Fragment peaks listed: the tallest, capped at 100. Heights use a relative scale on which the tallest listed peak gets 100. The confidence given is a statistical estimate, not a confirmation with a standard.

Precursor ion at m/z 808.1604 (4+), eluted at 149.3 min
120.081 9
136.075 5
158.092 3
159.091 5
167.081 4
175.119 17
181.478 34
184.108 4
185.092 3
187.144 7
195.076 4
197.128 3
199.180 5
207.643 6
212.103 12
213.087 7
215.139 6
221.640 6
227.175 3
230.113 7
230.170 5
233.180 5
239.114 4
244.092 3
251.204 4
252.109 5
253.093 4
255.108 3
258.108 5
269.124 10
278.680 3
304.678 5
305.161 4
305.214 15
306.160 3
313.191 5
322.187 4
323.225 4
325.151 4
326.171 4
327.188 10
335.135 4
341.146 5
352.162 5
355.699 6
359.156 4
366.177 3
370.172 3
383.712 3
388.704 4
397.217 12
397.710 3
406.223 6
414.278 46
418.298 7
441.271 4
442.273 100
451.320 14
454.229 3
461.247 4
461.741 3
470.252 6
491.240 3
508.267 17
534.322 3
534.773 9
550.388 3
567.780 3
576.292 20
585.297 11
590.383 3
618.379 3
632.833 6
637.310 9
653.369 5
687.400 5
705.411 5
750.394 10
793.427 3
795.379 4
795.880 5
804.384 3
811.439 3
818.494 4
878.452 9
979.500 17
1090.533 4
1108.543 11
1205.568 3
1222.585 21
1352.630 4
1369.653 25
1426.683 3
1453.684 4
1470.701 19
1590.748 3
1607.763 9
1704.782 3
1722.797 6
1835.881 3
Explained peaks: 175.12 [y1 +R], 322.19 [y2 +F], 508.27 [y3 +W], 637.31 [y4 +E], 750.39 [y5 +I], 878.45 [y6 +Q], 979.50 [y7 +T], 1108.54 [y8 +E], 1222.59 [y9 +N], 1369.65 [y10 +F], 1470.70 [y11 +T], 1607.76 [y12 +H], 804.38 [y12(2+)], 442.27 [b1 +[TMTpro]-H], 221.64 [b1(2+)], 653.37 [b3 +PN], 327.19 [b3(2+)], 355.70 [b4(2+) +G], 811.44 [b5 +T], 406.22 [b5(2+)], 470.25 [b6(2+) +Q], 534.77 [b7(2+) +E], 585.30 [b8(2+) +T], 158.09 [y1-NH3], 305.16 [y2-NH3], 491.24 [y3-NH3], 1090.53 [y8-H2O], 1205.57 [y9-NH3], 1352.63 [y10-NH3], 1453.68 [y11-NH3], 1590.75 [y12-NH3], 795.38 [y12-H2O(2+)], 1704.78 [y13-NH3], 793.43 [b5-H2O], 397.22 [b5-H2O(2+)], 397.71 [b5-NH3(2+)], 461.25 [b6-H2O(2+)], 461.74 [b6-NH3(2+)], 576.29 [b8-H2O(2+)], 632.83 [b9-H2O(2+)], 414.28 [a1], 184.11 [internal-PN-CO], 187.14 [internal-TI-CO], 197.13 [internal-TI-H2O], 199.18 [internal-IL-CO], 212.10 [internal-PN], 215.14 [internal-TI], 227.18 [internal-IL], 230.11 [internal-TQ], 239.11 [internal-HT], 244.09 [internal-NE], 252.11 [internal-NH], 258.11 [internal-QE], 269.12 [internal-PNG], 341.15 [internal-TQE-H2O], 359.16 [internal-TQE], 370.17 [internal-PNGT], 120.08 [imm. F], 159.09 [imm. W], 305.21 [tag ion], 795.88 [y12-H2O(2+) 13C]
Match: [TMTpro]-HPNGTQETILLNHTFNETQIEWFR
Confidence: near certain
Alternative assignments: none
Mods: a TMTpro tag on the N-terminus; Molecular formula: C139[13C]7H218N38[15N]2O43; Theoretical neutral mass: 3228.6277 Da; Intensity explained: 75%; Bond coverage: 19 of 23; Order not shown by the fragments: P2-N3, I9-N12

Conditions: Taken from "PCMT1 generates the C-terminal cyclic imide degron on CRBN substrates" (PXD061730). Species listed for the study: Homo sapiens and Mus musculus. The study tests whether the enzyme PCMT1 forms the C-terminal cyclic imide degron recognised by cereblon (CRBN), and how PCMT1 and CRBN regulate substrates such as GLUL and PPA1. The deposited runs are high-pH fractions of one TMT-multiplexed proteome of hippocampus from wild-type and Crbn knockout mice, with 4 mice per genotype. Sample conditions: run type: fraction series; material: hippocampus; tmt channels: wild type and Crbn knockout mice (4 each); fraction: 14. Protease used: trypsin. Fragment spectra were generated by HCD and measured on Orbitrap Eclipse.